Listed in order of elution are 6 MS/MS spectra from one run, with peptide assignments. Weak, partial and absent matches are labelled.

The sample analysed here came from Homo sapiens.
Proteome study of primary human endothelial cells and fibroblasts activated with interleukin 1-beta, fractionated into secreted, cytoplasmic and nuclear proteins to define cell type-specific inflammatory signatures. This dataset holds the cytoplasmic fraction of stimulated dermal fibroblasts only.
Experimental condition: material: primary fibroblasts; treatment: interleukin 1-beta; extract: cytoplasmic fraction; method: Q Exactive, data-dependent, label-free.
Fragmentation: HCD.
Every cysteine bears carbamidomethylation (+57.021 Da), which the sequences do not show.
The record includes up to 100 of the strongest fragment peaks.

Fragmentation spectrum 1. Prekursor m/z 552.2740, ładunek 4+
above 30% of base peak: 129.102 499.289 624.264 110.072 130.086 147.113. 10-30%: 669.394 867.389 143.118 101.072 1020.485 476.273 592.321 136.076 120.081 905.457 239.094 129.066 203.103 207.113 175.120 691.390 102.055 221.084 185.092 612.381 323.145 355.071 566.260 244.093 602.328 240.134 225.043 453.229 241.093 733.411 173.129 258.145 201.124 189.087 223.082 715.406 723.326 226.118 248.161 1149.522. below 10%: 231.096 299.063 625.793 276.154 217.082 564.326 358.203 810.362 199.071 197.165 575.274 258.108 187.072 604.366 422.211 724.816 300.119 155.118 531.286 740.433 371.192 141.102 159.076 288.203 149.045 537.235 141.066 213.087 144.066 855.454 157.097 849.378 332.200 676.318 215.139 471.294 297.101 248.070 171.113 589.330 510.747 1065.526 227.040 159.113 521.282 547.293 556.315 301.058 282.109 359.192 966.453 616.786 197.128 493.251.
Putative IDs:
1. KLEGALGADTTEDGDEKSLEK, 99%
Mods: none
Precursor mass error: +0.9 ppm
Peak labels:
immonium E	102.055
y_1-18	129.102
y_1-17	130.086
y_1	147.113
internal-GAD	244.093
internal-EGA	258.108
y_2-18	258.145
y_2	276.154
y_6-18^2	358.203
internal-LEGA	371.192
y_8^2	453.229
a_5	471.294
y_4	476.273
b_5	499.289
y_9^2	510.747
y_10-18^2	566.260
y_10^2	575.274
y_5	604.366
b_6	612.381
y_11-18^2	616.786
y_11^2	625.793
b_7	669.394
y_12^2	676.318
y_6-18	715.406
y_13-18^2	724.816
y_6	733.411
b_8	740.433
b_9	855.454
y_8	905.457
y_9	1020.485
y_10	1149.522

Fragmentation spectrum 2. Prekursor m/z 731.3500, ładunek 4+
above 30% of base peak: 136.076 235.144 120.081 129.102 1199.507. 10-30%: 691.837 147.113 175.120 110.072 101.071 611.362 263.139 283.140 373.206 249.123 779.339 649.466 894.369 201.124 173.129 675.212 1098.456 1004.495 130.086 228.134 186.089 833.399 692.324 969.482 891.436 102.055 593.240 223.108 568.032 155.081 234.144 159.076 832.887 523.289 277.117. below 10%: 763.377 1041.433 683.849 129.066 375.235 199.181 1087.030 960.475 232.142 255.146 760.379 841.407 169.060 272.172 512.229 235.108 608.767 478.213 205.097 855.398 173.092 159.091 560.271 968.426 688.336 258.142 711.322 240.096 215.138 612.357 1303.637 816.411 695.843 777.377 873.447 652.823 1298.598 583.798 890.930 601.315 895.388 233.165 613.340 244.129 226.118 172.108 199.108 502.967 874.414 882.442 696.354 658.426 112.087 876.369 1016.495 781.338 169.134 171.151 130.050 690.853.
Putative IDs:
1. (carb)-QDHRELHLFLKYVTGFDSVDDESK with an M+1 precursor, 50%
2. (carb)-Q(deam)DHRELHLFLKYVTGFDSVDDESK, 40%
Peak labels under the best match:
immonium Q	101.071
immonium E	102.055
immonium H	110.072
immonium R-17	112.087
immonium F	120.081
y_1-18	129.102
y_1-17	130.086
immonium Y	136.076
y_1	147.113
y_3-18^2	173.092
y_2	234.144
internal-VTG	258.142
y_4	478.213
y_5	593.240
y_23^4	688.336
y_7	779.339
y_8-18	876.369
y_8	894.369
y_9	1041.433
y_10	1098.456
y_11	1199.507

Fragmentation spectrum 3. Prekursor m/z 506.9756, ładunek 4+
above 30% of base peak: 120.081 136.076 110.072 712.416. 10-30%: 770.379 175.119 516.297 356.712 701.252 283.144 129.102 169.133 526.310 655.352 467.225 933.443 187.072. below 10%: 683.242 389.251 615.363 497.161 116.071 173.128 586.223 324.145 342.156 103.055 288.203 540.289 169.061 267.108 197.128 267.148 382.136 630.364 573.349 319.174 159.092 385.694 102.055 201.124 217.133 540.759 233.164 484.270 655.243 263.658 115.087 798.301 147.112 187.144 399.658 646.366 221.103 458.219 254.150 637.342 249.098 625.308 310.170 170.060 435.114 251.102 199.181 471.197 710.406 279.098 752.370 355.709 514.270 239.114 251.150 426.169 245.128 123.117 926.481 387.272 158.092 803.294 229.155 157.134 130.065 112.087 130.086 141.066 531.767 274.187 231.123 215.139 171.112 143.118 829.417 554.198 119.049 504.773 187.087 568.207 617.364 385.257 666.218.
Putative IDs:
1. GFHEDDPFFYDEHTLR, 99%
Mods: none
Precursor mass error: +1.6 ppm
Peak labels:
immonium E	102.055
immonium H	110.072
immonium R-17	112.087
immonium F	120.081
immonium Y	136.076
y_1-17	158.092
y_1	175.119
b_2-18	187.087
internal-TL-28	187.144
internal-TL-18	197.128
internal-TL	215.139
internal-PF-28	217.133
internal-HT-18	221.103
internal-HT	239.114
internal-PF	245.128
internal-HE-18	249.098
internal-YD-28	251.102
y_4^2	263.658
internal-HE	267.108
internal-YD	279.098
y_2	288.203
y_5-18^2	319.174
b_3-18	324.145
b_3	342.156
internal-HED	382.136
y_6^2	385.694
y_3	389.251
b_7^2	399.658
y_7-18^2	458.219
y_7^2	467.225
b_4	471.197
internal-HEDD	497.161
y_4	526.310
y_8^2	540.759
b_5	586.223
y_5-18	637.342
y_5	655.352
b_6-18	683.242
b_6	701.252
y_6-18	752.370
y_6	770.379
b_7	798.301
y_7	933.443

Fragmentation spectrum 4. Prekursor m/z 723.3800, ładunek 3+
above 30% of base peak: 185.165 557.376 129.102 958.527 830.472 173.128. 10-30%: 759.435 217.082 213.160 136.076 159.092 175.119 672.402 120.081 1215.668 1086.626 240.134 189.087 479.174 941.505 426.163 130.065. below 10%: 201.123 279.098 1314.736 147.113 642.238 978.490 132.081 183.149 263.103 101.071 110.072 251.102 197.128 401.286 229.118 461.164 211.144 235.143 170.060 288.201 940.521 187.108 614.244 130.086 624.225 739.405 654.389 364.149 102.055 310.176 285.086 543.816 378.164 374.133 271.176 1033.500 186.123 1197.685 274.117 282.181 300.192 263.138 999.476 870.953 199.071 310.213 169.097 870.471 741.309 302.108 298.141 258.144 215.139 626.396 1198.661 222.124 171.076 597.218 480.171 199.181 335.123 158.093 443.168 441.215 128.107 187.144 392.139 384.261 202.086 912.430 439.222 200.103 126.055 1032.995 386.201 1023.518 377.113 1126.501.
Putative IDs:
1. IVSEFDYVEKQASN(deam)GVLIR, 99%
Mods: deamidation on N14
Precursor mass error: +1.0 ppm
Peak labels:
immonium Q	101.071
immonium E	102.055
immonium F	120.081
immonium Y	136.076
y_1-17	158.093
internal-VS-18	169.097
y_1	175.119
a_2	185.165
internal-VS	187.108
internal-SE-28	189.087
internal-SE-18	199.071
internal-QA	200.103
internal-VE-28	201.123
b_2	213.160
internal-SE	217.082
internal-VE	229.118
internal-YV-28	235.143
internal-EK-18	240.134
internal-DY-28	251.102
internal-EK	258.144
internal-FD	263.103
internal-YV	263.138
y_2-17	271.176
internal-DY	279.098
b_3-18	282.181
y_2	288.201
b_3	300.192
internal-SEF	364.149
internal-DYV	378.164
y_3-17	384.261
internal-EKQ	386.201
y_3	401.286
internal-FDY	426.163
internal-SEFD	479.174
y_10^2	543.816
y_5	557.376
y_6	672.402
y_13^2	739.405
y_7	759.435
y_8	830.472
y_9-18	940.521
y_9-17	941.505
y_9	958.527
y_17^2	978.490
y_10	1086.626
y_11	1215.668
y_12	1314.736

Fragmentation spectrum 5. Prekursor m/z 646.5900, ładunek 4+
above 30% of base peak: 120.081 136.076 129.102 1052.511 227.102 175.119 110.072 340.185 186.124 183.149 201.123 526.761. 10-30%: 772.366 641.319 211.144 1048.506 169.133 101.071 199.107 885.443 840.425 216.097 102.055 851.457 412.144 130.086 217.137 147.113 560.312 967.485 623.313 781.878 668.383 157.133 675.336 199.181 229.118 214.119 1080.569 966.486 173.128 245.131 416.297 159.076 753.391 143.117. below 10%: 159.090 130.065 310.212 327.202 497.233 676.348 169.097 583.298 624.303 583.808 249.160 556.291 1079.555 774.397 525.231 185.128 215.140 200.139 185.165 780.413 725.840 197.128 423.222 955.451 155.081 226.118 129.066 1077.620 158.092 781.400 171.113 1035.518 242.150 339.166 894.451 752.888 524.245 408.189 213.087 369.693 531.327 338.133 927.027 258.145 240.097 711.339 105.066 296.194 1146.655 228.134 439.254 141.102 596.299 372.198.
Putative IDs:
1. QQN(deam)GIVPIVEPEILPDGDHDLKR, 90%
2. QQ(deam)NGIVPIVEPEILPDGDHDLKR, 10%
Mods: deamidation on N3
Precursor mass error: -1.2 ppm
Peak labels under the best match:
a_1	101.071
immonium E	102.055
immonium H	110.072
y_1-17	158.092
y_1	175.119
y_3-17^2	200.139
b_2-17	240.097
internal-IVP	310.212
internal-PEI	340.185
b_4-17	412.144
y_3	416.297
internal-PIVE	439.254
b_5-18	524.245
b_5-17	525.231
y_9^2	526.761
y_4	531.327
y_10^2	583.298
b_6-18	623.313
b_6-17	624.303
b_6	641.319
y_5	668.383
y_13^2	752.888
y_7	840.425
b_8	851.457
y_8	955.451
y_9	1052.511
b_10	1079.555

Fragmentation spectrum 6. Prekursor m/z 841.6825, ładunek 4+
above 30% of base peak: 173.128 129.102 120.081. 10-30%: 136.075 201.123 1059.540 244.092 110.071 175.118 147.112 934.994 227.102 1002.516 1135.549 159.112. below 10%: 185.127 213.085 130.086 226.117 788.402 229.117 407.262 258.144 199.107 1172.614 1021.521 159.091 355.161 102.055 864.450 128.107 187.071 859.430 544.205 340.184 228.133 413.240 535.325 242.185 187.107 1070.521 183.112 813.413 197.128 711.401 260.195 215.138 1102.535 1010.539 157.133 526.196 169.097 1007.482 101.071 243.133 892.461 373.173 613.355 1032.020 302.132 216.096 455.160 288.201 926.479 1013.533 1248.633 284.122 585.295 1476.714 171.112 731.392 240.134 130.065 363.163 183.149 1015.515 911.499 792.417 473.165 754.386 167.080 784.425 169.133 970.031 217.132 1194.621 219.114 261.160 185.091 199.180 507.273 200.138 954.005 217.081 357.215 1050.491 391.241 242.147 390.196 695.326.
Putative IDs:
1. SLGDAFPELKKDPDM(ox)VKDIINEEEVQFLK, 90%
Mods: oxidation on M15
Precursor mass error: +1.6 ppm
Peak labels:
immonium Q	101.071
immonium E	102.055
immonium F	120.081
y_1-18	129.102
y_1-17	130.086
y_1	147.112
a_2	173.128
b_2-18	183.112
b_2	201.123
b_3-18	240.134
y_2-18	242.185
internal-GDA	244.092
b_3	258.144
y_2	260.195
internal-PEL	340.184
b_4-18	355.161
internal-KDI	357.215
b_4	373.173
y_3	407.262
y_4	535.325
internal-PELKKD	711.401
y_7	892.461
y_8	1021.521
y_17^2	1032.020
y_9	1135.549
y_10	1248.633